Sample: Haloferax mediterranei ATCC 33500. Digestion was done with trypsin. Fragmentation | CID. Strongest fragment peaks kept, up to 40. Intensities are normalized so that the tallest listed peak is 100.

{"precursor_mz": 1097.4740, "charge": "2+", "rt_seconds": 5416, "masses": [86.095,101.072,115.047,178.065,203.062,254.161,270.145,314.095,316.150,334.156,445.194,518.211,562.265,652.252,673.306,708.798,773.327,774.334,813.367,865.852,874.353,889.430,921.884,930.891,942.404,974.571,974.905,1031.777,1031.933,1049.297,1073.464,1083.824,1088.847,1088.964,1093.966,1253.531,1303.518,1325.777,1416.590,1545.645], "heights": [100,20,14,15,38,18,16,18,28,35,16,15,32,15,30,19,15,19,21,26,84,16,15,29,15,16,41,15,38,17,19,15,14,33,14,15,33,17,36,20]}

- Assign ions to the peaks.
  334.16 y3 +SDL | 562.27 y5 +DI | 254.16 b2 +RP | 813.37 b7 | 942.40 b8 +E | 1073.46 b9 +M | 1303.52 b11 +DD | 652.25 b11 2+ | 1416.59 b12 +I | 708.80 b12 2+ | 1545.65 b13 +E | 773.33 b13 2+ | 874.35 b15 2+ +SD | 930.89 b16 2+ +I | 1031.93 b18 2+ +SD | 316.15 y3-H2O | 865.85 b15-NH3 2+ | 921.88 b16-H2O 2+ | 1088.96 prec-NH3 2+ | 445.19 int. LSDE | 86.10 imm(L/I)

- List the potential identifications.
  1. RPDLSDEEMDDIESDISDL (prob. 0.99)

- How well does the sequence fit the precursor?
  The error is +3.1 ppm, given a calculated m/z of 1097.4706.

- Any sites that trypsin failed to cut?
  None were missed.

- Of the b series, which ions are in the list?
  b2, b7, b8, b9, b11, b12, b13, b15, b16 and b18.

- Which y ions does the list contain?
  y3 and y5.